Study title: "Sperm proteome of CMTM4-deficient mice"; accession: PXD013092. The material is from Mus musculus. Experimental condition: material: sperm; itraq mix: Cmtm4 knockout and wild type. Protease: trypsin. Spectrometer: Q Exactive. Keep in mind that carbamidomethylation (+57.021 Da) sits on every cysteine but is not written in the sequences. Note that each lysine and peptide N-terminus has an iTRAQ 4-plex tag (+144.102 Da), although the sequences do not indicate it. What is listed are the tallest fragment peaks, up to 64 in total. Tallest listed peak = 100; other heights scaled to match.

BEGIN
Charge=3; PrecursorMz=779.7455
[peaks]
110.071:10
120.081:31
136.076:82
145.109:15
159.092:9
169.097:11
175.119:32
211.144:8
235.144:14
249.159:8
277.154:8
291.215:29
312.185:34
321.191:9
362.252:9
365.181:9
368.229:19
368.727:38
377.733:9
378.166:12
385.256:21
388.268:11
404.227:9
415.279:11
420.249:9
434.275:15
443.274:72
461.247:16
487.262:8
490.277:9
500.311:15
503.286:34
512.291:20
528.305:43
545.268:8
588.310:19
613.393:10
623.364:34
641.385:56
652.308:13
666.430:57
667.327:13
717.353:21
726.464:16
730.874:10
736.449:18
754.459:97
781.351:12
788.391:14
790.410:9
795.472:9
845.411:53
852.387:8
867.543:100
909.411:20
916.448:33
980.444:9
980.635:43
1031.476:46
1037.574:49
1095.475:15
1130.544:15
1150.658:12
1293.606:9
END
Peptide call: IGQPTLLLYVDAGAETM(ox)TQR - 99%
Modified residues: oxidation on M17 | Calculated mass: 2336.2168 Da | Error: -0.9 ppm | Matched intensity: 56% | Source protein: Adenylate kinase isoenzyme 1 (Ak1, Q9R0Y5) | Species: Mus musculus | Measured neutral mass: 2336.215 Da | Stretches of unproven order: I1-Q3, P4-L6, Y9-V10, T16-M17, T18-Q19
Fragment matches: 136.076 -> immonium Y; 145.109 -> intact tag; 175.119 -> y1; 249.159 -> internal LY-CO; 277.154 -> internal LY; 378.166 -> internal YVD; 404.227 -> y3; 415.279 -> a3; 443.274 -> b3; 487.262 -> y4-CH4SO; 588.310 -> y5-CH4SO; 623.364 -> b5-H2O; 652.308 -> y5; 717.353 -> y6-CH4SO; 726.464 -> a6; 736.449 -> b6-H2O; 754.459 -> b6; 781.351 -> y6; 788.391 -> y7-CH4SO; 845.411 -> y8-CH4SO; 852.387 -> y7; 867.543 -> b7; 909.411 -> y8; 916.448 -> y9-CH4SO; 980.444 -> y9; 980.635 -> b8; 1031.476 -> y10-CH4SO; 1095.475 -> y10; 1130.544 -> y11-CH4SO; 1293.606 -> y12-CH4SO